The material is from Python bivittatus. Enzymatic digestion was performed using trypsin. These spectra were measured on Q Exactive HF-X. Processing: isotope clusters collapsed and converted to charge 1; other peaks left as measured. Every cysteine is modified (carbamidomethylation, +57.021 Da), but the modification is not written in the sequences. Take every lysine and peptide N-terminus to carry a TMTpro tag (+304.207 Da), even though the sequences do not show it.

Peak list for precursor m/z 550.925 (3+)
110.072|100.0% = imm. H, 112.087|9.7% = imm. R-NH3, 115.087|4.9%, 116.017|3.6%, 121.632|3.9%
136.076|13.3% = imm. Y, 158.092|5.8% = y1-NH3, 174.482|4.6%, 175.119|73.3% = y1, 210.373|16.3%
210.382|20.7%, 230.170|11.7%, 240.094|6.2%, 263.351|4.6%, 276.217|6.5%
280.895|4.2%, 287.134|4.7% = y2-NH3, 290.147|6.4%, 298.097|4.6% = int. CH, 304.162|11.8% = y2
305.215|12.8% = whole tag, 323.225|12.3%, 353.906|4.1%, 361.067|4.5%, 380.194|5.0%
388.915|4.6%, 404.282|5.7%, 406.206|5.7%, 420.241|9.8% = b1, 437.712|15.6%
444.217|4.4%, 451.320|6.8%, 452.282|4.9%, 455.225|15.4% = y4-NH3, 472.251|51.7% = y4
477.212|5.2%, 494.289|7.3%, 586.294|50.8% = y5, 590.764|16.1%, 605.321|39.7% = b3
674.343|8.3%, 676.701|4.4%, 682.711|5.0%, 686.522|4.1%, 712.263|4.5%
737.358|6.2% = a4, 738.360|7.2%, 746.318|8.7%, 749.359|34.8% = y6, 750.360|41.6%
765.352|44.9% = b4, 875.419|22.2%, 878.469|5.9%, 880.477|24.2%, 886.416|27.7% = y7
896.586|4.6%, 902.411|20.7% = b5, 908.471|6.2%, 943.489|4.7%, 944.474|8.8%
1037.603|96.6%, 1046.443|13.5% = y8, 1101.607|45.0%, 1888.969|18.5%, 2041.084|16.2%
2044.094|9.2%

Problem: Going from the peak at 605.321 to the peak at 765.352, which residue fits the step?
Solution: The difference is 160.031, which corresponds to cysteine (C) with carbamidomethylation, residue mass 160.031.

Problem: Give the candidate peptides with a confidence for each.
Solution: DGQCHYNPAER
Estimated probability: 0.99